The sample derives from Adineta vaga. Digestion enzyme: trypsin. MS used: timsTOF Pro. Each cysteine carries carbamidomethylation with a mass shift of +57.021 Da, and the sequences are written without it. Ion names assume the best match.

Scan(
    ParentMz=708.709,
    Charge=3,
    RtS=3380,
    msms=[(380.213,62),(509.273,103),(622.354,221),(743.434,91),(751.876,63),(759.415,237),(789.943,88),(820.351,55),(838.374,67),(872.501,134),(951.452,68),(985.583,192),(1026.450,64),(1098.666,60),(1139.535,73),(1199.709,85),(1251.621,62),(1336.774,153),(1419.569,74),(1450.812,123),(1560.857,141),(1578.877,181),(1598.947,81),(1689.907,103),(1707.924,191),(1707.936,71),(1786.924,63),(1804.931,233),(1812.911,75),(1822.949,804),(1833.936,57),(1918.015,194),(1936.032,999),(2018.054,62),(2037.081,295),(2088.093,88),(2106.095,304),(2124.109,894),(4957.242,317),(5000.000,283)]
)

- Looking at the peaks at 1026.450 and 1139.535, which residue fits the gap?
  Difference 113.085, in line with leucine or isoleucine (L/I) (residue mass 113.084).

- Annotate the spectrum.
  y4 509.27
y5 622.35
y6 759.42
y6^2+ 380.21
y7 872.50
y8 985.58
y9 1098.67
y10 1199.71
y11 1336.77
y12 1450.81
y13 1578.88
y13^2+ 789.94
y14 1707.92
y15 1822.95
y16 1936.03
y17 2037.08
b9 1026.45
b10 1139.54
y13-H2O 1560.86
y14-H2O 1689.91
y15-H2O 1804.93
y16-H2O 1918.02
b16-H2O 1812.91
precursor 2124.11

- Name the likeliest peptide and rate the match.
  STIDEQNHTILIHLTNFK, 0.99